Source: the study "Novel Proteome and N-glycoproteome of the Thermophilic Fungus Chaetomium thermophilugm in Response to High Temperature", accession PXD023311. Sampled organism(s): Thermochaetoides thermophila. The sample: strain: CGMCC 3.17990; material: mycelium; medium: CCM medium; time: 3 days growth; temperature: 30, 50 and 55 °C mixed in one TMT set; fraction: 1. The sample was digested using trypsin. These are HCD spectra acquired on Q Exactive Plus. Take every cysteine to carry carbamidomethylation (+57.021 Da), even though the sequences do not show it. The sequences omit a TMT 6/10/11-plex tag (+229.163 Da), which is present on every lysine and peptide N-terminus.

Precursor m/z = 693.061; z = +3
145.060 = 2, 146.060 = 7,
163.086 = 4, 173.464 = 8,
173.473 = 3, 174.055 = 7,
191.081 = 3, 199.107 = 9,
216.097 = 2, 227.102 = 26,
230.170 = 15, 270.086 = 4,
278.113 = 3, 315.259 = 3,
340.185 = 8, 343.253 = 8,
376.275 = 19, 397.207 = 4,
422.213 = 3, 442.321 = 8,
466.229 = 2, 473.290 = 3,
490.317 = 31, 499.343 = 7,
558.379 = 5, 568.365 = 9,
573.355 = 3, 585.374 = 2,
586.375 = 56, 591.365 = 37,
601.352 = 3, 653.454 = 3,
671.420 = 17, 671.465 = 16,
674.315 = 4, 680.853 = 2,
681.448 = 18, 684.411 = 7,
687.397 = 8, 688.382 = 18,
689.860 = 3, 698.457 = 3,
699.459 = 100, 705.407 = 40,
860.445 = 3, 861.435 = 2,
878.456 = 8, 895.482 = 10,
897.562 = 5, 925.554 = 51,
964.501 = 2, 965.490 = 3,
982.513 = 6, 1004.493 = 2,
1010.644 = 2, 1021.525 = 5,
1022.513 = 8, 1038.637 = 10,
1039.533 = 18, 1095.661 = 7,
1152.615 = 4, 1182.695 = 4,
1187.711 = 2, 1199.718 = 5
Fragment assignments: 376.275 (y1 +K) | 490.317 (y2 +N) | 591.365 (y3 +T) | 705.407 (y4 +N) | 895.482 (y5 +W[Trp->Kynurenin]) | 982.513 (y6 +S) | 1039.533 (y7 +G) | 1152.615 (y8 +L) | 689.860 (y10++ +PE) | 343.253 (b1 +L) | 442.321 (b2 +V) | 499.343 (b3 +G) | 586.375 (b4 +S) | 699.459 (b5 +I) | 925.554 (b7 +PE) | 1038.637 (b8 +L) | 1095.661 (b9 +G) | 1182.695 (b10 +S) | 473.290 (y2-NH3) | 573.355 (y3-H2O) | 687.397 (y4-H2O) | 688.382 (y4-NH3) | 878.456 (y5-NH3) | 964.501 (y6-H2O) | 965.490 (y6-NH3) | 1021.525 (y7-H2O) | 1022.513 (y7-NH3) | 680.853 (y10-H2O++) | 568.365 (b4-H2O) | 681.448 (b5-H2O) | 315.259 (a1) | 558.379 (a4) | 671.465 (a5) | 897.562 (a7) | 1010.644 (a8) | 145.060 (internal-GS) | 199.107 (internal-PE-CO) | 216.097 (internal-NT) | 227.102 (internal-PE) | 278.113 (internal-SW[Trp->Kynurenin]) | 340.185 (internal-IPE) | 397.207 (internal-PELG) | 674.315 (internal-PELGSW[Trp->Kynurenin]) | 230.170 (cleaved tag)
Match: LVGSIPELGSW[Trp->Kynurenin]NTNK (good, 90%)
Molecular formula: C87[13C]8H155N21[15N]2O28; Theoretical neutral mass: 2076.1621 Da; Species: Chaetomium thermophilum; Precursor neutral mass: 2076.161 Da